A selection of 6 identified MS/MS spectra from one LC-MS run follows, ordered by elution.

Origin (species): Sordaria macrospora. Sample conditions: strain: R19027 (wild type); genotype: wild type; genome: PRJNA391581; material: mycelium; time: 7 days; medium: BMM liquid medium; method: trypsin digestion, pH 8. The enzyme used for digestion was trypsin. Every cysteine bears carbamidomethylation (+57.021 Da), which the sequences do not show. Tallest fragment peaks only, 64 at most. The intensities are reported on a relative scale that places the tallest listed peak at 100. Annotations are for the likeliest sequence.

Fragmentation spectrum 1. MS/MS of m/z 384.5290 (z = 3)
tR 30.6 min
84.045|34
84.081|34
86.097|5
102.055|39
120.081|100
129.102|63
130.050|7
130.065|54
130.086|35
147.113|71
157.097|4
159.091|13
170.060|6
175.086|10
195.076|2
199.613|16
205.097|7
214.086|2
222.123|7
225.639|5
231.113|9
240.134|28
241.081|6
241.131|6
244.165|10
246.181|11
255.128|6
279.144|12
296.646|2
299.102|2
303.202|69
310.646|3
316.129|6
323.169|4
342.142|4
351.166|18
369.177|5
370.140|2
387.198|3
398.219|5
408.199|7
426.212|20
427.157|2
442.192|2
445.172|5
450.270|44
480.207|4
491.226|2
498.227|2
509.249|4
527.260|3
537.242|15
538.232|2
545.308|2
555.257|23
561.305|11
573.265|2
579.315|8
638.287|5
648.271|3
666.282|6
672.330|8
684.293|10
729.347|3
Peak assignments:
y1 +K 147.11
y2 +V 246.18
y3 +G 303.20
y4 +F 450.27
y4^2 225.64
y5 +E 579.32
b4 573.27
y1-H2O 129.10
y1-NH3 130.09
y5-H2O 561.31
b2-H2O 240.13
b3-H2O 426.21
b4-H2O 555.26
b5-H2O 684.29
a1 102.06
GV internal 157.10
FG internal 205.10
WE internal 316.13
WEE internal 445.17
immonium E-H2O 84.05
immonium K-NH3 84.08
immonium F 120.08
immonium W 159.09
Candidates, best first:
1) EKWEEFGVK, 99%
Intensity explained: 70%

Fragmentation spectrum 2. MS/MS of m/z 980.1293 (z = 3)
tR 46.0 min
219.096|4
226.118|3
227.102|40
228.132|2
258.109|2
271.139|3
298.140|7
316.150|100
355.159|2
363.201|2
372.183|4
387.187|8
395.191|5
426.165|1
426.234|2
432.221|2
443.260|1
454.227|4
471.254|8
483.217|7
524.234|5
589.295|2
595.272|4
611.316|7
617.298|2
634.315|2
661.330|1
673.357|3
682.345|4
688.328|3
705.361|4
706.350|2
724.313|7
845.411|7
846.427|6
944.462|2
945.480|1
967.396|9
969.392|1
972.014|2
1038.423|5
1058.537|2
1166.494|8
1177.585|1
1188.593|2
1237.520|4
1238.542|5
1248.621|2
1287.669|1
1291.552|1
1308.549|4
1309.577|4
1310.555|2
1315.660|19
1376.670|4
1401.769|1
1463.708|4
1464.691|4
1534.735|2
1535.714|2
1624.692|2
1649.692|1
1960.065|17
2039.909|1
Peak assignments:
y2 +EA 219.10
y3 +P 316.15
y4 +A 387.19
b4 372.18
b5 +V 471.25
b6 +Y 634.32
b7 +A 705.36
b12 1315.66
y3-H2O 298.14
b4-NH3 355.16
b5-NH3 454.23
b6-NH3 617.30
b7-NH3 688.33
b16-H2O^2 846.43
a5 443.26
a12 1287.67
PQ internal 226.12
PE internal 227.10
LN internal 228.13
QE internal 258.11
AQA internal 271.14
YAK internal 363.20
PPAE internal 395.19
PQEQ internal 483.22
PPAEE internal 524.23
PPAEEA internal 595.27
Candidates, best first:
1) SGLNVYAKPQEQPPAEEAEGGEAQAAPEA, 90%
Intensity explained: 65%
Another precursor seems to contribute: KLALASGAANYNILQNNGK (2+, m/z 980.53): y4 432.22, y6 673.36, y10 1177.59, y11 1248.62

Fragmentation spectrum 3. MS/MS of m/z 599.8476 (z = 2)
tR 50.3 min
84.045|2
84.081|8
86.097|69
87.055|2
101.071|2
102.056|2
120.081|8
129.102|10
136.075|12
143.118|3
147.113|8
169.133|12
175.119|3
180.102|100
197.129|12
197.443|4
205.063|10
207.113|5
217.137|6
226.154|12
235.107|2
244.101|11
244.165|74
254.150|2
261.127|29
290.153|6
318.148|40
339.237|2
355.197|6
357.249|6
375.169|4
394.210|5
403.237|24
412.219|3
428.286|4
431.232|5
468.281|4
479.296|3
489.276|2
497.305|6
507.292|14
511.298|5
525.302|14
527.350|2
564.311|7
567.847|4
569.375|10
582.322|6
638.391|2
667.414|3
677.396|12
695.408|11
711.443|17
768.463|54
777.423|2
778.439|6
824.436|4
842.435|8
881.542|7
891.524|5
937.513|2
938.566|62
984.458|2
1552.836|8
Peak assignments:
y1 +K 147.11
y2 +P 244.17
y3 +I 357.25
y4 +A 428.29
y5 +V 527.35
y7 +PS 711.44
y8 +G 768.46
y9 +I 881.54
y10 +G 938.57
b2 +IM(ox) 261.13
b3 +G 318.15
b4 +I 431.23
b9 842.44
y1-H2O 129.10
y2-H2O 226.15
y3-H2O 339.24
b2-CH4SO 197.13
b3-CH4SO 254.15
b9-H2O 824.44
b10-CH4SO 891.52
b10-H2O 937.51
a3 290.15
a4 403.24
precursor-CH4SO^2 567.85
M(ox)G internal 205.06
IGPS internal 355.20
M(ox)GIG internal 375.17
PSVAI internal 468.28
immonium K-NH3 84.08
immonium L/I 86.10
Candidates, best first:
1) IM(ox)GIGPSVAIPK, 99%
Intensity explained: 63%

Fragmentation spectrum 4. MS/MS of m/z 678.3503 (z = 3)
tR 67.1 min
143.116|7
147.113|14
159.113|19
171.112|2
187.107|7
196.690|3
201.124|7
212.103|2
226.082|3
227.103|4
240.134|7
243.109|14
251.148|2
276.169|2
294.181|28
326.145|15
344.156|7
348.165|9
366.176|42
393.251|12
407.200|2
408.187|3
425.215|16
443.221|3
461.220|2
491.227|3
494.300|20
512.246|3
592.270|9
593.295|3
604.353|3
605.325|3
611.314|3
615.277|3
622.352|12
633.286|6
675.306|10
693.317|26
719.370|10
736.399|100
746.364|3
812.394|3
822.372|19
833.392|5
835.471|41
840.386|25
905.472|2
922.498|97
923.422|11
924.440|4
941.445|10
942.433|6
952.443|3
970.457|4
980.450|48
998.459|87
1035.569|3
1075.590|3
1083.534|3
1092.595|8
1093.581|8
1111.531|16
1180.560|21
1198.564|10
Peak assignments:
y1 +K 147.11
y2 +F 294.18
y3 +V 393.25
y4 +T 494.30
y5 +Q 622.35
y6 +N 736.40
y7 +V 835.47
y8 +S 922.50
y9 +L 1035.57
y10 +G 1092.60
b3 +DLH 366.18
b5 +PE 592.27
b6 +T 693.32
b7 +F 840.39
b8 +T 941.45
b9 +G 998.46
b10 +L 1111.53
b11 +S 1198.56
y2-H2O 276.17
y5-H2O 604.35
y5-NH3 605.33
y6-NH3 719.37
y8-NH3 905.47
y10-NH3 1075.59
b3-H2O 348.17
b6-H2O 675.31
b7-H2O 822.37
b8-H2O 923.42
b9-H2O 980.45
b11-H2O 1180.56
b15-NH3^2 812.39
a2 201.12
a9 970.46
SV-CO internal 159.11
GL internal 171.11
SV internal 187.11
PE internal 227.10
NQ internal 243.11
LH internal 251.15
NQT-H2O internal 326.15
NQT internal 344.16
VNQT internal 443.22
PETFTG internal 633.29
Candidates, best first:
1) DLHPETFTGLSVNQTVFK, 99%
Intensity explained: 89%

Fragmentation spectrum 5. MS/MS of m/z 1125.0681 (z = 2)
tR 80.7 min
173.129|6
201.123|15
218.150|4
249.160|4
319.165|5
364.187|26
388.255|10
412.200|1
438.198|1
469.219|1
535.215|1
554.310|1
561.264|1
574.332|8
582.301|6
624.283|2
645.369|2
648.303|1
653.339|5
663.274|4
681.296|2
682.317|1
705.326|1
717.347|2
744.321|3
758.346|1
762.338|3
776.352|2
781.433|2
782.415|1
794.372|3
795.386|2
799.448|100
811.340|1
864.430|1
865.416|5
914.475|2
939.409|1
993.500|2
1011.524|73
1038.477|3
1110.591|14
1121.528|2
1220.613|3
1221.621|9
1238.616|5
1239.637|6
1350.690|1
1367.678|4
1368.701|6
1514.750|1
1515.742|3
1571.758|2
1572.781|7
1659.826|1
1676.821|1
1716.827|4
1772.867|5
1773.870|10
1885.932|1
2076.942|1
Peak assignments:
y2 +AK 218.15
y4 +GL 388.26
y5 +W 574.33
y6 +A 645.37
y8 +PG 799.45
y9 +D 914.48
y10 +P 1011.52
y11 +V 1110.59
y13 +EQ 1367.68
y14 +F 1514.75
y15 +G 1571.76
y18 +GGS 1772.87
y19 +I 1885.93
b2 +TV 201.12
b3 +Y 364.19
b12 1238.62
y8-NH3 782.42
y10-H2O 993.50
y12-NH3 1221.62
y13-NH3 1350.69
b8-H2O 717.35
b9-H2O 864.43
b11-H2O 1121.53
b12-H2O 1220.61
a2 173.13
PGAW internal 412.20
PDPGA internal 438.20
PGAWG internal 469.22
PGAWGL internal 582.30
y18 13C 1773.87
Candidates, best first:
1) TVYIGGSGFEQVPDPGAWGLAK, 99%
Intensity explained: 79%

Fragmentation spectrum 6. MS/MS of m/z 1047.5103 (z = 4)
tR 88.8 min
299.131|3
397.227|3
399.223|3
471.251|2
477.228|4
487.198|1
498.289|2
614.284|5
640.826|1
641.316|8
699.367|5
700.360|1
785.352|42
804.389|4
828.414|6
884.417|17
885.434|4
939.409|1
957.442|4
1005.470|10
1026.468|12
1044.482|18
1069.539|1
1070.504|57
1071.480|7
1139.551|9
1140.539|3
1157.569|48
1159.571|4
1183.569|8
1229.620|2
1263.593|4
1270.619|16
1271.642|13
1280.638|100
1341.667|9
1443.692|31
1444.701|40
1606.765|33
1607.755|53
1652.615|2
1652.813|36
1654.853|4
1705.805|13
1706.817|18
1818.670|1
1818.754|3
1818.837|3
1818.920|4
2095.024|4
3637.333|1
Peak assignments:
y4 477.23
y5 +H 614.28
y7 +GN 785.35
y8 +V 884.42
y9 +W 1070.50
y10 +I 1183.57
y11 +P 1280.64
y11^2 640.83
y12 +Y 1443.69
y13 +Y 1606.77
y14 +V 1705.81
y15 +L 1818.92
b4 471.25
b6 +DL 699.37
b7 +E 828.41
b8 +E 957.44
b9 +S 1044.48
b10 +I 1157.57
b12 +IA 1341.67
y5-NH3^2 299.13
y11-NH3 1263.59
b9-H2O 1026.47
b10-H2O 1139.55
b10-NH3 1140.54
DGIL internal 399.22
y12 13C 1444.70
y13 13C 1607.76
y14 13C 1706.82
Candidates, best first:
1) VNKEDLEESIIAANNDDNVDGILVYYPIWVGNHSQDK, 99%
Intensity explained: 81%